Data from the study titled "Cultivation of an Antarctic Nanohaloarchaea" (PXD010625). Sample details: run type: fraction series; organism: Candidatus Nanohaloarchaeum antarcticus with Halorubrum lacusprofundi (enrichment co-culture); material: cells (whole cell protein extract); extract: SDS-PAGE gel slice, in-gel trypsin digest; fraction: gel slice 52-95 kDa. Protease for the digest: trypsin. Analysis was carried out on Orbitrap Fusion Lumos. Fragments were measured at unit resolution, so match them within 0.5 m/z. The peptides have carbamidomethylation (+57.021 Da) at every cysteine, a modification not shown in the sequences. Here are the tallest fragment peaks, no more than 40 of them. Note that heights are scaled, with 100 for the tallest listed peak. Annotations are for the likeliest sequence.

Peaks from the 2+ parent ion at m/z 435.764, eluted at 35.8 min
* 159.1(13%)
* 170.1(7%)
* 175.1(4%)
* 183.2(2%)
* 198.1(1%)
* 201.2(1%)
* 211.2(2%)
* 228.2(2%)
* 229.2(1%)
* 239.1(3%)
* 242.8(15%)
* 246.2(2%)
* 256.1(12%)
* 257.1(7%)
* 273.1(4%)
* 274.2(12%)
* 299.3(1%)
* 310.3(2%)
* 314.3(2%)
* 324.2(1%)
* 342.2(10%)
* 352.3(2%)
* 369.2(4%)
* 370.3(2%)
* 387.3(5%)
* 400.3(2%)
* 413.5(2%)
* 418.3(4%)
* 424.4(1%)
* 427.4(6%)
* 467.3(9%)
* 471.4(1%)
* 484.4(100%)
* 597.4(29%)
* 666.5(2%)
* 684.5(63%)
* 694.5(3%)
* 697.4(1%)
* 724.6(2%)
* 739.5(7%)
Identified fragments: 175.1 y1, 484.4 y4, 242.8 y4 2+, 597.4 y5, 684.5 y6, 467.3 y4-NH3, 666.5 y6-H2O, 256.1 b2-H2O, 369.2 b3-H2O, 246.2 a2, 274.2 b2 or y2
Shortlist:
- WSIPLVR: 0.99
Modified residues: none
Backbone bonds with an ion: 4 of 6
Measured neutral mass: 869.513 Da